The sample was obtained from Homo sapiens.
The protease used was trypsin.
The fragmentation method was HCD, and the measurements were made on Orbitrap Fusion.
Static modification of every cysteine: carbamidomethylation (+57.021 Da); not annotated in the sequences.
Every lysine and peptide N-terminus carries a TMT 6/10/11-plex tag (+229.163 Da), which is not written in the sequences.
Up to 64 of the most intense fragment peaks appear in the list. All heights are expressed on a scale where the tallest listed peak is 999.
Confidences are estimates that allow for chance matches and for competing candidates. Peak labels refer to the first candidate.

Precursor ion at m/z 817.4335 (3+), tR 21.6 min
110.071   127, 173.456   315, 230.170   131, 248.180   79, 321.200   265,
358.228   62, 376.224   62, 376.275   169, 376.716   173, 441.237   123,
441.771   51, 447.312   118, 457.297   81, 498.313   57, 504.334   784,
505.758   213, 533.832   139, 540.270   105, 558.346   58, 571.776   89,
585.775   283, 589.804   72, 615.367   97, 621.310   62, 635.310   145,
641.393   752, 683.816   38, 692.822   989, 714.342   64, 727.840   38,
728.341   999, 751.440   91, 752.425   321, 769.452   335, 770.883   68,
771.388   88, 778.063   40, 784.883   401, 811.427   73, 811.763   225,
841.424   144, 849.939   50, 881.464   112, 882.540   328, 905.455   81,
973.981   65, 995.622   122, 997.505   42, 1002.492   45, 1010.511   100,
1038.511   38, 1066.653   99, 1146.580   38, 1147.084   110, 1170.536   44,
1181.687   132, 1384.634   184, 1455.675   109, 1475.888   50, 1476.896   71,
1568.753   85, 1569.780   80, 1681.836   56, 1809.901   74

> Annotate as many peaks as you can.
376.275 (y1 +K), 447.312 (y2 +A), 504.334 (y3 +G), 641.393 (y4 +H), 321.200 (y4++), 769.452 (y5 +Q), 882.540 (y6 +L), 441.771 (y6++), 995.622 (y7 +L), 498.313 (y7++), 1066.653 (y8 +A), 533.832 (y8++), 1181.687 (y9 +D), 849.939 (y13++), 997.505 (y16++ +TGH), 358.228 (b2 +GA), 457.297 (b3 +V), 558.346 (b4 +T), 615.367 (b5 +G), 752.425 (b6 +H), 376.716 (b6++), 881.464 (b7 +E), 441.237 (b7++), 1010.511 (b8 +E), 505.758 (b8++), 1170.536 (b9 +C), 585.775 (b9++), 635.310 (b10++ +V), 1384.634 (b11 +D), 692.822 (b11++), 1455.675 (b12 +A), 728.341 (b12++), 1568.753 (b13 +L), 784.883 (b13++), 1681.836 (b14 +L), 841.424 (b14++), 1809.901 (b15 +Q), 905.455 (b15++), 973.981 (b16++ +H), 1002.492 (b17++ +G), 683.816 (b11-H2O++), 811.427 (prec-H2O+++), 811.763 (prec-NH3+++), 110.071 (immonium H), 230.170 (tag ion)

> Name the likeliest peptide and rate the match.
GAVTGHEECVDALLQHGAK
Chance of being right: 0.99
Next best: none

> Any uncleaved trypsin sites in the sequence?
Zero.

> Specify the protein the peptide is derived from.
Serine/threonine-protein phosphatase 6 regulatory ankyrin repeat subunit A (ANKRD28, O15084), residues 693 to 711.

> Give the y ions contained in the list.
y1, y2, y3, y4, y5, y6, y7, y8, y9, y13 and y16.